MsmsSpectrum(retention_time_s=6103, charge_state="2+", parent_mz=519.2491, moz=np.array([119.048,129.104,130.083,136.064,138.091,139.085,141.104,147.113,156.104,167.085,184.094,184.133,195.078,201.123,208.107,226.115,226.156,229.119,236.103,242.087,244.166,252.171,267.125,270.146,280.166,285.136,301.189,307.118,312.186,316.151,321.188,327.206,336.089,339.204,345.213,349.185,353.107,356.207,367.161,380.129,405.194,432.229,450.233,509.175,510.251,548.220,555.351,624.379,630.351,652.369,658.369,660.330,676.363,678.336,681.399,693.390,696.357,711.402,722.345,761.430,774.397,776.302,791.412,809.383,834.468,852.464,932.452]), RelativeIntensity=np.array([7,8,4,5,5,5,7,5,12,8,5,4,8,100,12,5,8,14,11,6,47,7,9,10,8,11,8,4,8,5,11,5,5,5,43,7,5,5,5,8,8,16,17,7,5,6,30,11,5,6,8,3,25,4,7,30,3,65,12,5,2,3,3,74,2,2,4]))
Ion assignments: 147.113 [y1 +K] | 244.166 [y2 +P] | 345.213 [y3 +T] | 555.351 [y5 +PI] | 722.345 [y6 +S(+79.97)] | 809.383 [y7 +S] | 405.194 [y7++] | 229.119 [b2 +DL] | 316.151 [b3 +S] | 129.104 [y1-H2O] | 226.156 [y2-H2O] | 327.206 [y3-H2O] | 624.379 [y6-H3PO4] | 711.402 [y7-H3PO4] | 356.207 [y7-H3PO4++] | 696.357 [b7-H3PO4] | 201.123 [a2]
Possible peptides: {"DLSS(+79.97)PITPK": "99%"}
Formula: C42H73N10O18P; Calculated mass: 1036.4842 Da; Mass error: -0.5 ppm; Cleavages seen: 6 of 8; Precursor neutral mass: 1036.484 Da

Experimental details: Phosphopeptide analysis by LC-MS/MS on a TripleTOF 5600; identification with Mascot and label-free quantification with Skyline. Proteins were proteolysed with trypsin. Recorded on TripleTOF 5600.